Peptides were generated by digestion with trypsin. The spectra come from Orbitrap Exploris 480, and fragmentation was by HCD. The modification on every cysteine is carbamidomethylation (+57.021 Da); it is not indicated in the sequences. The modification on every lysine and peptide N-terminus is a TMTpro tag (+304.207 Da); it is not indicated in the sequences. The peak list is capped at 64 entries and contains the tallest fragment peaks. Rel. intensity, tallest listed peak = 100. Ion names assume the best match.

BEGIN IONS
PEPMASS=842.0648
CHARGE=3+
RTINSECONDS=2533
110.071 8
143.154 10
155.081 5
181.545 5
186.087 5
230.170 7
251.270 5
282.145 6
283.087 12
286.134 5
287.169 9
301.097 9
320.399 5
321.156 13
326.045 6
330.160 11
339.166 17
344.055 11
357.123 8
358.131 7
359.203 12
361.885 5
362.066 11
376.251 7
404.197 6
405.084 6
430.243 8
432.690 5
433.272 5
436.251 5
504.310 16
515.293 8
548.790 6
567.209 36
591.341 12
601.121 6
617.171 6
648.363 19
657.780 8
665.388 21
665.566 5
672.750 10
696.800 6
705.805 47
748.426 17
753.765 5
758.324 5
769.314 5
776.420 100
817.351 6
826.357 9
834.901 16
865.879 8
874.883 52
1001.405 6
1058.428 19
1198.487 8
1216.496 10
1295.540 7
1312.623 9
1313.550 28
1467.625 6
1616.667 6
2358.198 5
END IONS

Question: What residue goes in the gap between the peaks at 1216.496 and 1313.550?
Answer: Gap of 97.054 observed, consistent with residue mass 97.053 for proline (P).

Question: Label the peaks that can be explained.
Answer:
y3 +SPR 359.203
y5 +GV 515.293
y6 +Y[+79.9663] 758.324
y8 +NE 1001.405
y9 +G 1058.428
y11 +GT 1216.496
y12 +P 1313.550
y13++ +P 705.805
y14 +G 1467.625
y16++ +PS 826.357
y17++ +P 874.883
b1 +A 376.251
b2 +G 433.272
b3 +A 504.310
b4 +S 591.341
b5 +G 648.363
b6 +Q 776.420
y11-H2O 1198.487
y12-H2O 1295.540
y13-H2O++ 696.800
y15-NH3++ 769.314
y16-H2O++ 817.351
y17-H2O++ 865.879
a6 748.426
int GP 155.081
int GQ 186.087
int PPS 282.145
int PPSG 339.166

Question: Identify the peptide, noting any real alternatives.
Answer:
  AGASGQPPSGPPGTGNEY[+79.9663]GVSPR 99%